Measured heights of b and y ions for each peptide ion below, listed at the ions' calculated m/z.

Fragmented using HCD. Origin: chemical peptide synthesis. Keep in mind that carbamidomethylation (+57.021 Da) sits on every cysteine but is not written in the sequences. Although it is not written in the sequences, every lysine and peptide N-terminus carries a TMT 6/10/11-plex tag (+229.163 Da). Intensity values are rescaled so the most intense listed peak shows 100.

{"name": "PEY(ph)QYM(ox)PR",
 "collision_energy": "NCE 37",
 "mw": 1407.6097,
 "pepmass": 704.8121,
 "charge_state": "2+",
 "peak_list": [[175.119,33.01,"y1"],[272.172,100.00,"y2"],[327.223,1.00,"b1"],[419.207,6.00,"y3"],[456.266,36.01,"b2"],[582.270,3.00,"y4"],[699.295,18.99,"b3"],[710.329,2.00,"y5"],[827.354,38.99,"b4"],[953.359,2.00,"y6"],[990.417,40.99,"b5"],[1082.401,1.00,"y7"],[1137.453,9.00,"b6"]]}

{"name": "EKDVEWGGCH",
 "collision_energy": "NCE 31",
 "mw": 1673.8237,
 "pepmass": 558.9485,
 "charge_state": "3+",
 "peak_list": [[156.077,99.02,"y1"],[316.107,11.00,"y2"],[358.739,2.00,"b2^2"],[359.213,3.00,"b1"],[373.129,5.00,"y3"],[416.252,47.00,"b3^2"],[430.150,7.00,"y4"],[465.787,10.00,"b4^2"],[530.308,39.99,"b5^2"],[616.230,9.00,"y5"],[623.348,17.00,"b6^2"],[651.858,24.00,"b7^2"],[658.816,3.00,"y9^2"],[680.369,60.01,"b8^2"],[745.272,3.00,"y6"],[760.384,100.00,"b9^2"],[831.498,2.00,"b3"],[844.341,10.00,"y7"],[1059.609,4.00,"b5"],[1359.731,1.00,"b8"]]}

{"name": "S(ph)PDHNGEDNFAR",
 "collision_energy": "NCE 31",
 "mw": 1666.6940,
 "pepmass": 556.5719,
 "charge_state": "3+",
 "peak_list": [[175.119,100.00,"y1"],[246.156,11.00,"y2"],[373.657,68.02,"b4^2"],[393.224,12.00,"y3"],[397.169,66.99,"b1"],[430.679,42.99,"b5^2"],[459.189,18.01,"b6^2"],[507.267,73.00,"y4"],[523.711,17.00,"b7^2"],[581.224,14.00,"b8^2"],[609.248,68.99,"b3"],[622.294,50.98,"y5"],[636.274,13.00,"y11^2"],[638.246,12.00,"b9^2"],[746.307,11.00,"b4"],[751.337,21.00,"y6"],[808.358,97.02,"y7"],[922.401,64.01,"y8"]]}

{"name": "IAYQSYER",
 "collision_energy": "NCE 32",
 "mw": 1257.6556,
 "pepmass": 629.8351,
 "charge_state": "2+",
 "peak_list": [[175.119,100.00,"y1"],[304.162,5.00,"y2"],[343.254,58.01,"b1"],[414.291,36.01,"b2"],[467.225,4.00,"y3"],[554.257,9.00,"y4"],[577.355,30.00,"b3"],[682.315,11.00,"y5"],[705.413,37.99,"b4"],[792.445,47.00,"b5"],[845.379,23.00,"y6"],[916.416,83.98,"y7"],[955.509,22.00,"b6"],[1084.551,45.00,"b7"]]}

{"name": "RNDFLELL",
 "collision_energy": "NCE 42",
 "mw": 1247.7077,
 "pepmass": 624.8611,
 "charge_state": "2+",
 "peak_list": [[132.102,24.32,"y1"],[245.186,18.91,"y2"],[381.708,72.96,"b4^2"],[386.271,10.81,"b1"],[438.250,62.14,"b5^2"],[502.772,100.00,"b6^2"],[559.314,13.51,"b7^2"],[615.341,54.02,"b3"],[762.410,29.72,"b4"],[875.494,18.91,"b5"],[1004.536,32.42,"b6"]]}

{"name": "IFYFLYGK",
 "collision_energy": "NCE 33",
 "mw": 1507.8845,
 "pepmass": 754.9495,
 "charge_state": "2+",
 "peak_list": [[343.254,100.00,"b1"],[376.276,16.00,"y1"],[433.297,58.98,"y2"],[490.323,58.98,"b2"],[596.361,66.99,"y3"],[653.386,50.98,"b3"],[709.445,45.00,"y4"],[800.454,46.00,"b4"],[856.513,46.00,"y5"],[913.539,39.99,"b5"],[1019.576,35.01,"y6"],[1076.602,18.99,"b6"],[1133.623,6.00,"b7"],[1166.645,54.98,"y7"]]}

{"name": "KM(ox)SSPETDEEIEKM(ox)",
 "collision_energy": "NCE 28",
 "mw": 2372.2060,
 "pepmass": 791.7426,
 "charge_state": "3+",
 "peak_list": [[166.053,23.94,"y1"],[294.218,7.04,"b1^2"],[367.735,4.22,"b2^2"],[411.251,11.27,"b3^2"],[454.767,49.29,"b4^2"],[523.311,35.22,"y2"],[567.815,35.22,"b6^2"],[587.428,7.04,"b1"],[618.339,18.31,"b7^2"],[652.354,47.89,"y3"],[675.852,100.00,"b8^2"],[733.350,18.31,"y10^2"],[740.374,53.51,"b9^2"],[765.438,59.13,"y4"],[804.895,94.35,"b10^2"],[861.437,40.84,"b11^2"],[894.480,26.76,"y5"],[908.528,9.86,"b4"],[925.958,29.57,"b12^2"],[1023.523,29.57,"y6"],[1104.587,7.04,"b13^2"],[1138.550,11.27,"y7"],[1239.598,7.04,"y8"],[1465.693,7.04,"y10"],[1552.725,5.63,"y11"]]}

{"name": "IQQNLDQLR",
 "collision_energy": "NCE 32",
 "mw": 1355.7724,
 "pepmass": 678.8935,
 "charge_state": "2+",
 "peak_list": [[175.119,43.99,"y1"],[288.203,6.00,"y2"],[343.254,40.99,"b1"],[416.262,100.00,"y3"],[471.313,25.00,"b2"],[531.289,7.00,"y4"],[599.371,16.00,"b3"],[644.373,5.00,"y5"],[713.414,29.00,"b4"],[758.416,10.00,"y6"],[826.498,15.00,"b5"],[886.474,12.00,"y7"],[941.525,77.98,"b6"],[1014.533,38.99,"y8"],[1069.584,23.00,"b7"],[1182.668,14.00,"b8"]]}

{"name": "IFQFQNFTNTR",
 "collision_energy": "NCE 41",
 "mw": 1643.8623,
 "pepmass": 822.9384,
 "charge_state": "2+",
 "peak_list": [[175.119,58.98,"y1"],[276.167,16.00,"y2"],[343.254,100.00,"b1"],[490.323,60.99,"b2"],[491.257,16.00,"y4"],[578.281,1.00,"y9^2"],[618.381,95.02,"b3"],[638.326,15.00,"y5"],[752.369,14.00,"y6"],[765.450,35.01,"b4"],[880.427,12.00,"y7"],[893.508,24.00,"b5"],[1007.551,22.00,"b6"],[1027.496,16.00,"y8"],[1154.620,3.00,"b7"],[1155.554,12.00,"y9"],[1302.623,27.00,"y10"]]}

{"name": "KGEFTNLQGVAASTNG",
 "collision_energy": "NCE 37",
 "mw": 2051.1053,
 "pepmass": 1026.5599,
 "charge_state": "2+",
 "peak_list": [[190.082,13.00,"y2"],[291.130,5.00,"y3"],[378.162,4.00,"y4"],[587.428,20.00,"b1"],[644.450,4.00,"b2"],[688.901,58.98,"b8^2"],[717.411,100.00,"b9^2"],[766.945,33.01,"b10^2"],[773.492,14.00,"b3"],[802.464,12.00,"b11^2"],[804.385,3.00,"y9"],[837.983,3.00,"b12^2"],[920.561,9.00,"b4"],[1021.608,8.00,"b5"],[1135.651,30.00,"b6"],[1248.735,11.00,"b7"],[1376.794,10.00,"b8"],[1433.815,7.00,"b9"]]}